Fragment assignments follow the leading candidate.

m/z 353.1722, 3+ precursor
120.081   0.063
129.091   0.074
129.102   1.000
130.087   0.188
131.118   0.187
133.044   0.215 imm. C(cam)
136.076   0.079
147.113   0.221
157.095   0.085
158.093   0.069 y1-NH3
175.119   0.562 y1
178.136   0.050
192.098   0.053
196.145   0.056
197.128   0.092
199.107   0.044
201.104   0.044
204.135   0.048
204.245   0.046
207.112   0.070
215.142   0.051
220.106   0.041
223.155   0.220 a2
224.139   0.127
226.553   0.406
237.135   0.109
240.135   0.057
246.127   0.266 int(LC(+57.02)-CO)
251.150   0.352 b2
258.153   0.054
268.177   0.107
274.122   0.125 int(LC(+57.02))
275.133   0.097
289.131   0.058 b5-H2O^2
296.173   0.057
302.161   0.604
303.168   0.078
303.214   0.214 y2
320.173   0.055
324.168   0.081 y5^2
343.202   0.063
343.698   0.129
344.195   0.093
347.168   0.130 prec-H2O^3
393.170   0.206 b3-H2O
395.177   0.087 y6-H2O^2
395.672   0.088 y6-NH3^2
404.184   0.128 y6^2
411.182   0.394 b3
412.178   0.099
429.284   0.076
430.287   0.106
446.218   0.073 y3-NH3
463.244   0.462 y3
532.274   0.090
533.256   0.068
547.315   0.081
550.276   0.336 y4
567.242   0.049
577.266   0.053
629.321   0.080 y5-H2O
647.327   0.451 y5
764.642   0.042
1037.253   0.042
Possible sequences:
1) HLC(+57.02)PSC(+57.02)KR: 99%
PTMs: carbamidomethylation on C3 and carbamidomethylation on C6 | Molecular formula: C42H72N16O12S2 | Theoretical neutral mass: 1056.4957 Da | Matched intensity: 47% | Source protein: Methionine--tRNA ligase (metG, H9UC66) | Organism: Fervidobacterium pennivorans | Precursor neutral mass: 1056.495 Da | Stretches of unproven order: H1-L2

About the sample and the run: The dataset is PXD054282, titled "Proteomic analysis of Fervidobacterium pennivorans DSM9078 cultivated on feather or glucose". organism=Fervidobacterium pennivorans DSM 9078. Recorded for this sample: strain: DSM 9078; genome: CP003260. Enzyme used for proteolysis: trypsin. Mass spectrometer: Orbitrap Exploris 480.